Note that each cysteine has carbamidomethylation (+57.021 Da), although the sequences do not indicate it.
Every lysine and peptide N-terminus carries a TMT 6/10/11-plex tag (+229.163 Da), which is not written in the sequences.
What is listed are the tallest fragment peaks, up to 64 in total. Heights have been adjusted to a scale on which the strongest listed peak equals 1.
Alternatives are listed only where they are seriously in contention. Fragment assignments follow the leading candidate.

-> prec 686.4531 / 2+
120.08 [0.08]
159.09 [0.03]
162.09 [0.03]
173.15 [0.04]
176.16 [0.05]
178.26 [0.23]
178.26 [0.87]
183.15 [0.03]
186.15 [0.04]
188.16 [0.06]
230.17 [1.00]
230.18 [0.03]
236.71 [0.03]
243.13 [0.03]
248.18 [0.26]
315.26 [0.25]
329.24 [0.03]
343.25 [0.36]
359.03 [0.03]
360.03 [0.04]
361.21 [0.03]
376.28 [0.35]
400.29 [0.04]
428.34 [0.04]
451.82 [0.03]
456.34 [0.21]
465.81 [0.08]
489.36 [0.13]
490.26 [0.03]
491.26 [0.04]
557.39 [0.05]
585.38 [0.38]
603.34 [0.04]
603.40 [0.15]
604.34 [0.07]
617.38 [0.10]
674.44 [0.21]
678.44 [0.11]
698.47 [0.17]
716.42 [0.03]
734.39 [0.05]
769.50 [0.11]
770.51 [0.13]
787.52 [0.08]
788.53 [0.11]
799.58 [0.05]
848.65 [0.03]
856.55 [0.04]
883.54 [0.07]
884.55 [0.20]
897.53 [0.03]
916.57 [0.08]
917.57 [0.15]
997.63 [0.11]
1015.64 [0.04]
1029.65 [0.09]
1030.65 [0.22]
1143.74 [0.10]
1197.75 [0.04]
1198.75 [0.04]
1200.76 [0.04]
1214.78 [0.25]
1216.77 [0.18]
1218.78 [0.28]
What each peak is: 230.17: cleaved tag; 315.26: a1; 343.25: b1; 376.28: y1; 428.34: a2; 456.34: b2; 489.36: y2; 557.39: a3; 585.38: b3; 603.40: y3; 674.44: y4; 698.47: b4; 769.50: b5; 770.51: y5-NH3; 787.52: y5; 883.54: b6; 916.57: y6; 1029.65: y7
Assignment: LLEIANLK (confidence 0.99)
Modifications: only the fixed ones; Elemental formula: C58[13C]8H116N12[15N]2O16; Calculated monoisotopic mass: 1370.8903 Da; Error: +1.0 ppm; Cleavages seen: 7 of 7; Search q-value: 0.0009; Residues whose order the peaks leave open: none

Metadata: Taxon: Cricetulus griseus. Recorded for this sample: tmt channels: CHO-K1-IgG cells, CHL-YN-IgG cells, lung tissue (triplicates); fraction: 23. Proteins were cut into peptides with trypsin. The peptide ions were fragmented by HCD; the mass spectrometer was Orbitrap Fusion Lumos.